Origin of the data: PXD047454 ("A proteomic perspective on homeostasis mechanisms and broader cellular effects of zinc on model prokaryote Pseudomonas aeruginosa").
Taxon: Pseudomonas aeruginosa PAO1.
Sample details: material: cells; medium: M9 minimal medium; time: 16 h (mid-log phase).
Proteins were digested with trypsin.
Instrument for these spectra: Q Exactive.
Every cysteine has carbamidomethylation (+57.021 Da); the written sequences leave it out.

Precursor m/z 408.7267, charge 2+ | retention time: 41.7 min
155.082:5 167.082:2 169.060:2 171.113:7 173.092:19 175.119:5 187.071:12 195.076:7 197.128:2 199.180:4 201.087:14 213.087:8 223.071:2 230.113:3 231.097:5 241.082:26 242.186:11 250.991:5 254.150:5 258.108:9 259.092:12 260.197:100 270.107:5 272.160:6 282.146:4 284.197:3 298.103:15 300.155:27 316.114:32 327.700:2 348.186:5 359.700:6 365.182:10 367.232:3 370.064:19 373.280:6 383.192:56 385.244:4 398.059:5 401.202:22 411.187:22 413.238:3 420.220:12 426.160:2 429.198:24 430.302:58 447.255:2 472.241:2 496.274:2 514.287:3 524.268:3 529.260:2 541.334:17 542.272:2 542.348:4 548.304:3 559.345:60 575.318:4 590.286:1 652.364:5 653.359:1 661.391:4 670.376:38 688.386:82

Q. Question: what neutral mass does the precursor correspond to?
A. Evaluating 2 × (m/z − 1.00728) gives 815.439 Da.

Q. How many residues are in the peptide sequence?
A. The peptide has 8 residues.

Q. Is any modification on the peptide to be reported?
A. No, none to report.

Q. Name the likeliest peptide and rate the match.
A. GAEEGIIK
ID confidence: firm

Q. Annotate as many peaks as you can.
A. {"EG-H2O internal": 169.060, "GI internal": 171.113, "AE-CO internal": 173.092, "EG internal": 187.071, "AE internal": 201.087, "a3": 230.113, "EE-CO internal": 231.097, "EE-H2O internal": 241.082, "y2-H2O": 242.186, "b3": 258.108, "EE internal": 259.092, "y2": 260.197, "EGI-H2O internal": 282.146, "GII internal": 284.197, "EEG-H2O internal": 298.103, "EGI internal": 300.155, "EEG internal": 316.114, "y3": 373.280, "EGII internal": 413.238, "b5-H2O": 426.160, "EEGI internal": 429.198, "y4": 430.302, "y5-H2O": 541.334, "y5": 559.345, "y6-H2O": 670.376, "y6": 688.386}

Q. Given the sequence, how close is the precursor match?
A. Error 0.0 ppm vs. calculated m/z 408.7267.